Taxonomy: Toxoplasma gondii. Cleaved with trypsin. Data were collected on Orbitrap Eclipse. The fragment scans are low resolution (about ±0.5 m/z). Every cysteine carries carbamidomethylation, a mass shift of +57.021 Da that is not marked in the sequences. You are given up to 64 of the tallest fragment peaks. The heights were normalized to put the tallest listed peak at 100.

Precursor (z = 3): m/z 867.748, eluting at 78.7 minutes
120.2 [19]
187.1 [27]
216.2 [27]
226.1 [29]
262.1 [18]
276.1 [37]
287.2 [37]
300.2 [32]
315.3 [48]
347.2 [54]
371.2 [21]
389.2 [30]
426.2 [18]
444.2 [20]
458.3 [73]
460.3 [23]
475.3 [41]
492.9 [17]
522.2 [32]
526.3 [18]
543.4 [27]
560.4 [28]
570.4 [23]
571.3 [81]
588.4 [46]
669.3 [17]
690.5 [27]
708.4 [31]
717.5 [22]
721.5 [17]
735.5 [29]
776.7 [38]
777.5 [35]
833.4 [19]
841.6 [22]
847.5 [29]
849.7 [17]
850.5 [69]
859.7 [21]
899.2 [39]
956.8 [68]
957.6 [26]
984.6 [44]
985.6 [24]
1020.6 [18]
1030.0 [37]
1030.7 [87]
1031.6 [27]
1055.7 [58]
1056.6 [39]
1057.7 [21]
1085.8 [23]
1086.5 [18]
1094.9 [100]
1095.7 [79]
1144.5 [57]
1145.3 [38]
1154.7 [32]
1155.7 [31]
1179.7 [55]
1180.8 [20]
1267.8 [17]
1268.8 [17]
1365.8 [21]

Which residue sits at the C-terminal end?
R, that is, arginine.

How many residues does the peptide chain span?
Peptide length = 24 residues.

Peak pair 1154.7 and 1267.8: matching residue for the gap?
The match is leucine or isoleucine (L/I): gap 113.1, residue mass 113.1.

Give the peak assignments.
* 847.5 = y7
* 984.6 = y8 +H
* 492.9 = y8²⁺
* 1055.7 = y9 +A
* 1154.7 = y10 +V
* 1267.8 = y11 +L
* 841.6 = y15²⁺
* 899.2 = y16²⁺ +D
* 956.8 = y17²⁺ +D
* 1030.0 = y18²⁺ +F
* 1094.9 = y19²⁺ +E
* 1144.5 = y20²⁺ +V
* 1179.7 = y21²⁺ +A
* 315.3 = b4
* 543.4 = b6 +VE
* 690.5 = b7 +F
* 216.2 = a3
* 1085.8 = b21²⁺ or y19-H2O²⁺
* 120.2 = F immonium
* 985.6 = y8+i
* 1056.6 = y9+i
* 1268.8 = y11+i

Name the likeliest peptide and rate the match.
VSGAVEFDDEGDLLVAHACALQER
Assignment confidence: 99%

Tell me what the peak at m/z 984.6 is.
For m/z 984.6, the assignment is y8: the last 8 residues (HACALQER), charge 1+.

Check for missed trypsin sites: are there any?
It has none.